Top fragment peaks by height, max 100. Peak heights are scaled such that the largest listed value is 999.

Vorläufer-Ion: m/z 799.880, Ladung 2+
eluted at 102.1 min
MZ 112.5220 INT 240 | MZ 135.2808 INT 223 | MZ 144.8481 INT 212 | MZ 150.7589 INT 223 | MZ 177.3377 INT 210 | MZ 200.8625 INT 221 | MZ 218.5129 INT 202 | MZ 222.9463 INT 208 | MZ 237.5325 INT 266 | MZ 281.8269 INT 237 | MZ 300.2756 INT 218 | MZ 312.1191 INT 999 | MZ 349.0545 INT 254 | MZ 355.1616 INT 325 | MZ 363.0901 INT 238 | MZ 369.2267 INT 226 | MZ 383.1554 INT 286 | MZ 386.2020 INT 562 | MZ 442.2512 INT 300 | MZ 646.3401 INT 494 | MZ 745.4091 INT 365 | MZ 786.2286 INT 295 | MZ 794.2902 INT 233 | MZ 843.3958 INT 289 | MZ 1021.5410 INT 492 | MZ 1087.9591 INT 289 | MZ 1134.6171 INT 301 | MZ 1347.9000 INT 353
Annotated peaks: b3 312.1191; a4 355.1616; b4 383.1554; y3-H2O 386.2020; y5 646.3401; y6 745.4091
Proposed sequence: [Gln->pyro-Glu]-QEAAENDIVELEQK (very likely)
Calculated mass: 1597.7471 Da | Intensity explained: 35% | Bond coverage: 4 of 13 | Observed mass: 1597.745 Da | Residues whose order the peaks leave open: Q1-A3, E5-I8, E10-K14

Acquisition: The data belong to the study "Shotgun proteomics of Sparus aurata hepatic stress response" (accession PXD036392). Derived from Sparus aurata. Digested with trypsin. Spectra were acquired on Q Exactive.